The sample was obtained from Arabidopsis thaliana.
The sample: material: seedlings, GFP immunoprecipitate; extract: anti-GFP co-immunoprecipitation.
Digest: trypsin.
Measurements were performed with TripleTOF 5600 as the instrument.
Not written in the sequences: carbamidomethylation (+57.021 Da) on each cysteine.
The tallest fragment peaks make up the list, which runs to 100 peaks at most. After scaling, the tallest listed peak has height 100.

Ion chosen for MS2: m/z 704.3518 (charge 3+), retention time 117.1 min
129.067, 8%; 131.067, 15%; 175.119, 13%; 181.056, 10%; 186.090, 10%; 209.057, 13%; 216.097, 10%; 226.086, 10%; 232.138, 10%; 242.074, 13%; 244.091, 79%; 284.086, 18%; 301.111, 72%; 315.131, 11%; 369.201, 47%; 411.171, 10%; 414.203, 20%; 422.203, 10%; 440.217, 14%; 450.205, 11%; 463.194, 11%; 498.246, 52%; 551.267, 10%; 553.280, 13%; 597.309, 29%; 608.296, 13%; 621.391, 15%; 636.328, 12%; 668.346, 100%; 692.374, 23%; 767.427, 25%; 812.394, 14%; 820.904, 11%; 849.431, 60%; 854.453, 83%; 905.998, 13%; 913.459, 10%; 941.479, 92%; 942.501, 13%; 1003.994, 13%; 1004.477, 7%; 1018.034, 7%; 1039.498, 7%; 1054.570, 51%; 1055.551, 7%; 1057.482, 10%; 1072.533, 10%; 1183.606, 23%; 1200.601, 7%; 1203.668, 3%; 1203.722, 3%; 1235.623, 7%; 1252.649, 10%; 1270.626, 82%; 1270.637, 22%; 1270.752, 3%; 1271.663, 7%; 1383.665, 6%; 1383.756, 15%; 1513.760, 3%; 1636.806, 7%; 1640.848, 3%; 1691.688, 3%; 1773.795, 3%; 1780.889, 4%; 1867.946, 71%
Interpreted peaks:
mz,ion
175.119,y1
232.138,y2
369.201,y3
498.246,y4
597.309,y5
668.346,y6
767.427,y7
854.453,y8
941.479,y9
1054.570,y10
1183.606,y11
1270.637,y12
692.374,y13^2
1640.848,y15
820.904,y15^2
849.431,y16^2
1867.946,y18
244.091,b2
301.111,b3
414.203,b4
1057.482,b10
1252.649,y12-H2O
812.394,y15-NH3^2
226.086,b2-H2O
284.086,b3-NH3
216.097,a2
315.131,int. GQE
Match: NEGLGQEISELSSVAVEHGR
Confidence in the match: 0.99
Formula: C87H143N27O34
Theoretical neutral mass: 2110.0291 Da
Mass error: +2.1 ppm
Explained intensity: 69%
Order taken from the database: N1-E2, Q6-E7